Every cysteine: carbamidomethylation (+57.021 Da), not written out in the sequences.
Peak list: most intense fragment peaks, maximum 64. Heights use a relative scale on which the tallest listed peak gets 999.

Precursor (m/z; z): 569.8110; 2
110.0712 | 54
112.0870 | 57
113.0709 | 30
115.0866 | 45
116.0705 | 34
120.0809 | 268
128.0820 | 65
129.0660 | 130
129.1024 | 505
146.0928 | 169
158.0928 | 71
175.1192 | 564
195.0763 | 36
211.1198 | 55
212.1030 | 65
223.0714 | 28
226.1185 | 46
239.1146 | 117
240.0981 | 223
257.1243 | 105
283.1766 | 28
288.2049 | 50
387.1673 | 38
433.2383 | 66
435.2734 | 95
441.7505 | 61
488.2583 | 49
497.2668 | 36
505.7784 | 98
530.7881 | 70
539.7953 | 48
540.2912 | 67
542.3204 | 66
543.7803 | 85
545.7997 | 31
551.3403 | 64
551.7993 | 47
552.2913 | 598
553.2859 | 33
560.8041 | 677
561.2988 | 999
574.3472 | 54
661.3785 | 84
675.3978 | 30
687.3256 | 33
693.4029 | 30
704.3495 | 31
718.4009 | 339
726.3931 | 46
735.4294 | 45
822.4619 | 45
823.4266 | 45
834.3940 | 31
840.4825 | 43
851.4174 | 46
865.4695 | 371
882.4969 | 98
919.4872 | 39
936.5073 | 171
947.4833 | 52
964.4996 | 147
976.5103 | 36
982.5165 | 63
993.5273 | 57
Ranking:
  QQFGSRFLR: firm
Mods: none | Share of listed intensity explained: 65% | Bond coverage: 6 of 8 | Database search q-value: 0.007 | Protein: tRNA N(3)-cytidine methyltransferase METTL2A (METTL2A, Q96IZ6) | Location: 18-26 | Neutral mass: 1137.607 Da
Fragment ions:
112.0870 imm(R-NH3)
120.0809 imm(F)
158.0928 y1-NH3
175.1192 y1
239.1146 b2-H2O
240.0981 b2-NH3
257.1243 b2
288.2049 y2
387.1673 b3-NH3
433.2383 y7-NH3^2
435.2734 y3
441.7505 y7^2
497.2668 y8-NH3^2
505.7784 y8^2
560.8041 precursor-H2O^2
561.2988 precursor-NH3^2
574.3472 y4-NH3
661.3785 y5-NH3
687.3256 b6-NH3
704.3495 b6
718.4009 y6-NH3
735.4294 y6
823.4266 a7
834.3940 b7-NH3
851.4174 b7
865.4695 y7-NH3
882.4969 y7
936.5073 a8
947.4833 b8-NH3
964.4996 b8
993.5273 y8-NH3

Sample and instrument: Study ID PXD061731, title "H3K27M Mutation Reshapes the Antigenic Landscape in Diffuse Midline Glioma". In terms of species, the sample is from Homo sapiens. The study asks how the H3K27M histone mutation shapes HLA class I peptide presentation in paediatric diffuse midline glioma. Patient-derived H3K27M-mutant cell lines and isogenic lines with the mutant allele knocked out were profiled by immunopeptidomics, basal and after IFN-gamma stimulation. This subset holds the untreated BT245 parental and knockout samples, each as two acetonitrile fraction pools. Cell pellets lysed in CHAPS buffer; HLA-I complexes immunoprecipitated with W6/32 on magnetic protein A beads; acid elution, C18 cleanup, stepwise acetonitrile fractions pooled into three pools; nanoLC C18 90-min gradient, Orbitrap Exploris 480 DDA, HCD. Conditions of this sample: strain: BT245; material: cells; genotype: H3K27M mutant (parental); health: diffuse midline glioma, H3K27-altered; treatment: untreated; medium: tumour stem medium; extract: HLA class I immunoprecipitation (W6/32). These are peptides measured without any protease digest. Mass spectrometer Orbitrap Exploris 480, fragmentation HCD.